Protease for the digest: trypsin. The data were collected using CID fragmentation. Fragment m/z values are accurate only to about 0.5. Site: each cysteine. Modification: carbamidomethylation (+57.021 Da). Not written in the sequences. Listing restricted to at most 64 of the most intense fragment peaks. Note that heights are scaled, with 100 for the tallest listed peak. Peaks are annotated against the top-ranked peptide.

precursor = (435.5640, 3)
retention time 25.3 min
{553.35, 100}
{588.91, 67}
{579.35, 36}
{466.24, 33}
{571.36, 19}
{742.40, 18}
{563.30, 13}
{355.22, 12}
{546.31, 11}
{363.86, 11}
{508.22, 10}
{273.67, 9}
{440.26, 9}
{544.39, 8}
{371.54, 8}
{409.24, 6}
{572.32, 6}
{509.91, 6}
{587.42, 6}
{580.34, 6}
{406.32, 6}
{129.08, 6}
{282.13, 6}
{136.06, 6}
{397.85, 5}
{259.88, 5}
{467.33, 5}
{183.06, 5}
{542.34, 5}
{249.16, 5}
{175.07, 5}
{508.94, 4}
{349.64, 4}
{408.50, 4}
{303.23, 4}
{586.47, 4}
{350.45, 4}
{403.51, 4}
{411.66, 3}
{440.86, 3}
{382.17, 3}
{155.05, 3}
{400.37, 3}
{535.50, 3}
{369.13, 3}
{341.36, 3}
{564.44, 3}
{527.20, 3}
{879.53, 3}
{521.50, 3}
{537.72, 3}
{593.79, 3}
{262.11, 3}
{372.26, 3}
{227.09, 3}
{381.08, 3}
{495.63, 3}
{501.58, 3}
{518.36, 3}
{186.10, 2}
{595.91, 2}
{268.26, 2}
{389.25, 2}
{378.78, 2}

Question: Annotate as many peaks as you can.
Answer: 136.06 [imm(Y)], 175.07 [y1], 303.23 [y2], 363.86 [b6^2+], 440.26 [y6^2+], 466.24 [y3], 467.33 [y3 iso1], 546.31 [b5-NH3], 553.35 [y8^2+], 563.30 [b5], 564.44 [b5 iso1], 579.35 [y4], 580.34 [y4 iso1], 588.91 [y9^2+], 742.40 [y5], 879.53 [y6]

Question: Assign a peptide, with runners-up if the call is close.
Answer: KAPEHYLYQR
Estimated probability: 99%
Not ruled out: none in contention